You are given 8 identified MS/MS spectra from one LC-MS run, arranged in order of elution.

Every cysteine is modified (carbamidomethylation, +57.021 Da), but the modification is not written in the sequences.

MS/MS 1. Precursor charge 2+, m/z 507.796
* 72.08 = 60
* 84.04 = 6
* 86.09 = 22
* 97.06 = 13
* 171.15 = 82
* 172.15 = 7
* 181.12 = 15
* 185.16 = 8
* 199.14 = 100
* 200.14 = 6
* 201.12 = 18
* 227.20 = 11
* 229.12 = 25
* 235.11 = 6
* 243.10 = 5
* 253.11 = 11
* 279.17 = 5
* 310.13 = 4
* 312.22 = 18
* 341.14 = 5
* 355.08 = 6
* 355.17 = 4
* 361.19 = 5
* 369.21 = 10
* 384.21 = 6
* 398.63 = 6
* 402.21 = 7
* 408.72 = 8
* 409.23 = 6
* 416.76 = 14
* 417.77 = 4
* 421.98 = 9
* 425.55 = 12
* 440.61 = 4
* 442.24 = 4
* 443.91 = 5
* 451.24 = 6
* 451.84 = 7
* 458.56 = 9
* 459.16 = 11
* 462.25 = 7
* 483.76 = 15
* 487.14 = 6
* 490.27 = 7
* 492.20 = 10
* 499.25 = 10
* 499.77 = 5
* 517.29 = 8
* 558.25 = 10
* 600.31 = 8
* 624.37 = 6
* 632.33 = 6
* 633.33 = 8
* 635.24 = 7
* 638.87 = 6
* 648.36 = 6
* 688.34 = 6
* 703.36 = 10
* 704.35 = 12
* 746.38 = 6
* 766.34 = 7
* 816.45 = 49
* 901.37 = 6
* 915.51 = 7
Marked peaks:
72.08  imm V
86.09  imm L/I
171.15  a2
199.14  b2
312.22  b3
408.72  y8++
517.29  y5
632.33  y6
703.36  y7
816.45  y8
915.51  y9
Interpretation: VVLADGDVVK (good, 90%)

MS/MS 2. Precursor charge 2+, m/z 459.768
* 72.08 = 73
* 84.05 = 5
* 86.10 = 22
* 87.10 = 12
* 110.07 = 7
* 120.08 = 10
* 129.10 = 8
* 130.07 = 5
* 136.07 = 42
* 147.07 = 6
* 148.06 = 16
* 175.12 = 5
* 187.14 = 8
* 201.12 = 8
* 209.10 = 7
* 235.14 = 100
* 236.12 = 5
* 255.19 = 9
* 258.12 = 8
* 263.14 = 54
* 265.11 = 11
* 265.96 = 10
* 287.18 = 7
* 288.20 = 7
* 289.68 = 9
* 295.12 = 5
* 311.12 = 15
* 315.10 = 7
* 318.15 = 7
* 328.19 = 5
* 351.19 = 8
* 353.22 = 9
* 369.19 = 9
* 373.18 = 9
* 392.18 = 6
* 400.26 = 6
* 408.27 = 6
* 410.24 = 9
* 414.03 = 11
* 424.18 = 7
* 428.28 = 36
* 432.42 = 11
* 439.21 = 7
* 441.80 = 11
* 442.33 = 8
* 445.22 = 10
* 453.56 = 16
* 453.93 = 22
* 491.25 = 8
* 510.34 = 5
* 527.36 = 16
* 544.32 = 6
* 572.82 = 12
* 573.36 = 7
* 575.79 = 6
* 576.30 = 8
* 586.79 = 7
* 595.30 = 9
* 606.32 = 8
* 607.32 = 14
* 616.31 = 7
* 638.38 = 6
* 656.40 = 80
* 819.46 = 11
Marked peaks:
72.08  imm V
86.10  imm L/I
136.07  imm Y
235.14  a2
263.14  b2
392.18  b3
428.28  y4
491.25  b4
527.36  y5
638.38  y6-H2O
656.40  y6
819.46  y7
Interpretation: VYEVPALK (firm, 98%)

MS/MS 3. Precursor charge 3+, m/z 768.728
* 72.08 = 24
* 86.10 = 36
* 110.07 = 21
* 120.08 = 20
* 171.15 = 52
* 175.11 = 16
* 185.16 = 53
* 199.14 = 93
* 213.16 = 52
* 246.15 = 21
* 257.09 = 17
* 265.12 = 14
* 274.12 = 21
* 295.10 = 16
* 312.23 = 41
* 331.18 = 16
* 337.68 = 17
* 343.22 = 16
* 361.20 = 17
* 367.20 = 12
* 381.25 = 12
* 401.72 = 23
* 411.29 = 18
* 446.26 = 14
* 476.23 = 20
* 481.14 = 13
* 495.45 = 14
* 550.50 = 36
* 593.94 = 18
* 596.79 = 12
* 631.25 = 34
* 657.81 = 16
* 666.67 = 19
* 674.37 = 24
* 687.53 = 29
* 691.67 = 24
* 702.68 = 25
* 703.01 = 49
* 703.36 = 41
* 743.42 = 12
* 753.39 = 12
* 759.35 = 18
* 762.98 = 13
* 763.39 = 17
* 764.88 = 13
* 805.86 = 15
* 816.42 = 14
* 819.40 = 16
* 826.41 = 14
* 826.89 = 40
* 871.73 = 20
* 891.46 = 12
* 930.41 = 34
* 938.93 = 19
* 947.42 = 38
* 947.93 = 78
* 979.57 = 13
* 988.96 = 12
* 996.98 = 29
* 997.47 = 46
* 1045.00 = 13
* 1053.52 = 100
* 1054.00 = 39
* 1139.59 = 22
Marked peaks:
72.08  imm V
86.10  imm L/I
110.07  imm H
171.15  a2
199.14  b2
246.15  y2
312.23  b3
337.68  y6++
411.29  b4
702.68  y18+++
703.01  y18+++ isotope
826.41  y14++
938.93  y16-NH3++
947.42  y16++
947.93  y16++ isotope
996.98  y17++
1045.00  y18-NH3++
1053.52  y18++
1139.59  y10
Interpretation: VVLVNQDSFYHNLTGEELAR (good, 90%)

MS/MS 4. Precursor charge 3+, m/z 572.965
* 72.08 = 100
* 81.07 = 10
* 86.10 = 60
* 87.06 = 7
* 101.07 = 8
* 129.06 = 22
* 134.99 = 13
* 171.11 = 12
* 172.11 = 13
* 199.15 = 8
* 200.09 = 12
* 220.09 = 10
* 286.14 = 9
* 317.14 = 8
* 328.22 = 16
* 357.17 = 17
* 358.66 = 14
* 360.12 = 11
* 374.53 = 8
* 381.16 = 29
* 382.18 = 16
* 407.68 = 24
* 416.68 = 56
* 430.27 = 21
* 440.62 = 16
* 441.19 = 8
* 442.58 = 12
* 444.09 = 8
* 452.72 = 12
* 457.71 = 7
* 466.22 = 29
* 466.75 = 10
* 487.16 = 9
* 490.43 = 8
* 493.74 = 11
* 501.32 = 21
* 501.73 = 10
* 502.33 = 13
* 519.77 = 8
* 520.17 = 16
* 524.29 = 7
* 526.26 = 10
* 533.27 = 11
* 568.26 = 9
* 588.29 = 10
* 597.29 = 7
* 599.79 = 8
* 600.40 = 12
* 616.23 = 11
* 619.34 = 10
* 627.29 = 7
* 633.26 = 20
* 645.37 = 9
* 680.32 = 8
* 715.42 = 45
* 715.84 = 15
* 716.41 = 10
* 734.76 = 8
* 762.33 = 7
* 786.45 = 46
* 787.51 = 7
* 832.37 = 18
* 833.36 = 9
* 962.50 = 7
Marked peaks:
72.08  imm V
86.10  imm L/I
101.07  a1
286.14  VAD internal
357.17  AVAD internal
430.27  y4
501.32  y5
633.26  b6
715.42  y7
786.45  y8
832.37  b8
Interpretation: QCSSGLQAVADVAAAIR (good, 90%)

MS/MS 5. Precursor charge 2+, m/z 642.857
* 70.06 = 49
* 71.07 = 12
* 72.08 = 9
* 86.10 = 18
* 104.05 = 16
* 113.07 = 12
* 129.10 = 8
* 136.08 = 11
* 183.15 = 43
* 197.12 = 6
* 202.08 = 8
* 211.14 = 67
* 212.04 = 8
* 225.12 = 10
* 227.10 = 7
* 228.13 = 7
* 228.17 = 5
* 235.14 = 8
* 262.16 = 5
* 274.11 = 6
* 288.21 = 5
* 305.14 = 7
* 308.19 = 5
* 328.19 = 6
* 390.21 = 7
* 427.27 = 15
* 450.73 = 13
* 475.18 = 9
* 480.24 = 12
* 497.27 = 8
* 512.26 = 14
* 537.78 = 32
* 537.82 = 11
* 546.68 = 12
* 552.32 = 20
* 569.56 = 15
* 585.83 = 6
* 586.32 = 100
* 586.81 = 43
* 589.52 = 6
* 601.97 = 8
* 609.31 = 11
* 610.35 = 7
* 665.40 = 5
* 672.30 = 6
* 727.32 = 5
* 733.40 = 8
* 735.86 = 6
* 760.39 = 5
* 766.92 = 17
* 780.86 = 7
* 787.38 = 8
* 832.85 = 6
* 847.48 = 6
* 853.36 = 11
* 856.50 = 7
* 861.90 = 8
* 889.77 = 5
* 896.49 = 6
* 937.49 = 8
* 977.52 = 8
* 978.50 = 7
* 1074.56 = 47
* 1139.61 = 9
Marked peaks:
70.06  imm P
86.10  imm L/I
104.05  imm M
183.15  a2
211.14  b2
308.19  b3
537.78  y9++
552.32  b5
586.32  y10++
665.40  b6
733.40  y6
977.52  y8
1074.56  y9
Interpretation: LPPMLLCIAEK (good, 95%)

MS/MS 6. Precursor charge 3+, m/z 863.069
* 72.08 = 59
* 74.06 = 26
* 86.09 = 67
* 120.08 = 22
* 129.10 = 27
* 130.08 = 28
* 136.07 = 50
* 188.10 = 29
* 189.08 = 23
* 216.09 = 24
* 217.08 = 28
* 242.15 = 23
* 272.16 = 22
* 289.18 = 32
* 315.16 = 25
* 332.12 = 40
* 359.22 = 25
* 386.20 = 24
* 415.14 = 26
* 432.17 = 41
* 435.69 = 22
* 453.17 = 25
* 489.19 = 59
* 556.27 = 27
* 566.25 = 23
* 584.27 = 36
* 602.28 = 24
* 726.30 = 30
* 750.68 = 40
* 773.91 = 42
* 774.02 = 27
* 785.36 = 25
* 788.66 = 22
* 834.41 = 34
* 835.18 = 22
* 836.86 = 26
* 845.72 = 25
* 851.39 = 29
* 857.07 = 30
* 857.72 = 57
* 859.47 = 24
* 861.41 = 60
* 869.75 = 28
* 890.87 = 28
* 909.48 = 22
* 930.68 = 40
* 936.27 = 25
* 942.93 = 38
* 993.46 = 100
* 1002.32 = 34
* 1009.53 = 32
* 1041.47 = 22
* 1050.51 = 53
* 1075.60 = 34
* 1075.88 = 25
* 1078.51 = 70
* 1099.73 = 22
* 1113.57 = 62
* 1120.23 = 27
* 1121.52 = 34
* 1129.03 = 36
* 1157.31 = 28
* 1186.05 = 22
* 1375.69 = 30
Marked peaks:
72.08  imm V
74.06  y1++
86.09  imm L/I
120.08  imm F
129.10  y1-H2O
136.07  imm Y
189.08  a2
217.08  b2
272.16  y3-NH3
289.18  y3
415.14  b4-NH3
432.17  b4
489.19  b5
584.27  b6-H2O
602.28  b6
857.07  precursor-H2O+++
861.41  y16++
942.93  y17++
993.46  y18++
1041.47  y19-NH3++
1078.51  y20++
1113.57  y11
1129.03  y21++
1186.05  y22++
1375.69  y13
Interpretation: DTNTGITYTNMFDAMLDAVHSAAK (good, 90%)

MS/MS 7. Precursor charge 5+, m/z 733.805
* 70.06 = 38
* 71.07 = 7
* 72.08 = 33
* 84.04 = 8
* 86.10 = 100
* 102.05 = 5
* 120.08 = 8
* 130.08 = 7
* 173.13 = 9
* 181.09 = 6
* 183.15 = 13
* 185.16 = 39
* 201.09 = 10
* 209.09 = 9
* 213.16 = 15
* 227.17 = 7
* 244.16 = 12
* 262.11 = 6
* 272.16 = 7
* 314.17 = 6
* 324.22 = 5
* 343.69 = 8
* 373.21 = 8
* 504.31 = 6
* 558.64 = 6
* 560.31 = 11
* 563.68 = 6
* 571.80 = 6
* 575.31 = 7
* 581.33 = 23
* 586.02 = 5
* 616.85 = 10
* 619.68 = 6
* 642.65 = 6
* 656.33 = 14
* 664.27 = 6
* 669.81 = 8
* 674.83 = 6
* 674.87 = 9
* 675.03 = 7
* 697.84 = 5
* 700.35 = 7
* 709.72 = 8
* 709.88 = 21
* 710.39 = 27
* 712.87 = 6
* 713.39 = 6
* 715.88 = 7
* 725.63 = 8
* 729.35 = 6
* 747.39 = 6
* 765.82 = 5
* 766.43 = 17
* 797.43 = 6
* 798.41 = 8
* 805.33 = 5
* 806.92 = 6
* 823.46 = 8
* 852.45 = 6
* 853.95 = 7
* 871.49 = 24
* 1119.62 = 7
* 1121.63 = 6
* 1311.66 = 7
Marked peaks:
70.06  imm P
72.08  imm V
84.04  imm E-H2O
86.10  imm L/I
185.16  a2
201.09  AE internal
213.16  b2
227.17  LL internal
244.16  y2
272.16  SIA internal
314.17  IAE internal
373.21  y3
560.31  y10++
581.33  y16+++
616.85  y11++
656.33  b12++
709.88  y13++
712.87  b13++
766.43  y14++
852.45  y7
871.49  y16++
1119.62  y10
1311.66  b12
Interpretation: IVLAAYGVEHEELVSIAEPLLADLPAVPRPEEPK (good, 90%)

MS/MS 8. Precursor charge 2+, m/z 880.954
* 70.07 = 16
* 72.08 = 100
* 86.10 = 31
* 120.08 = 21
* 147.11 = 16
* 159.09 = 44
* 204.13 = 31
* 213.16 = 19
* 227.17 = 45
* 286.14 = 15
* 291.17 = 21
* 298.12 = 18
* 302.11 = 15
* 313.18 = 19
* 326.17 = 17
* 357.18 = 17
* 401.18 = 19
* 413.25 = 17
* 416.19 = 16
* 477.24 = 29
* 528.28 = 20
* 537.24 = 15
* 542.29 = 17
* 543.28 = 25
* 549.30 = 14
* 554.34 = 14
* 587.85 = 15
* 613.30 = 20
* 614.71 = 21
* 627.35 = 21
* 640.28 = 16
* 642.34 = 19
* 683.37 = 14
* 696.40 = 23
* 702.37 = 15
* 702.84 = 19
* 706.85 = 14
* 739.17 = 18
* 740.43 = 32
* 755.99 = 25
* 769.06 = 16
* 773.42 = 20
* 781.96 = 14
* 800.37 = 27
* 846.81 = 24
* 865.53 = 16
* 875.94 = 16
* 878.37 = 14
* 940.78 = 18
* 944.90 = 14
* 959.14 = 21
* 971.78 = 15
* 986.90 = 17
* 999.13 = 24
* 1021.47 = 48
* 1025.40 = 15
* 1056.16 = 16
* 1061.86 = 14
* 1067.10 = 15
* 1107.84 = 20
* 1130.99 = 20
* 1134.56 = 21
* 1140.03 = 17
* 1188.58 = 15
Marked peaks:
72.08  imm V
86.10  imm L/I
147.11  y1
159.09  imm W
227.17  b2
286.14  DAV internal
291.17  y3
401.18  WDV internal
413.25  b3
477.24  y4
528.28  b4
627.35  b5
740.43  b6
1021.47  y9
1134.56  y10
Interpretation: ILWDVIMDAVQWSGK (firm, 99%)

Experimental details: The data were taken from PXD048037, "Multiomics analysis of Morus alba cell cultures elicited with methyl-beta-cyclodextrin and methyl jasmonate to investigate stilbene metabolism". Sample from Morus alba. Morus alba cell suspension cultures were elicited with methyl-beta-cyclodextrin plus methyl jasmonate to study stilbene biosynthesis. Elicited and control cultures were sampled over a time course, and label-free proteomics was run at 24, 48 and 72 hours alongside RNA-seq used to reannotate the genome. Sample details: material: suspension culture cells; extract: total protein, phenol extraction, tryptic digest; time: 48 h. The proteins had been digested by trypsin. Acquired on 6550 iFunnel Q-TOF LC/MS with CID.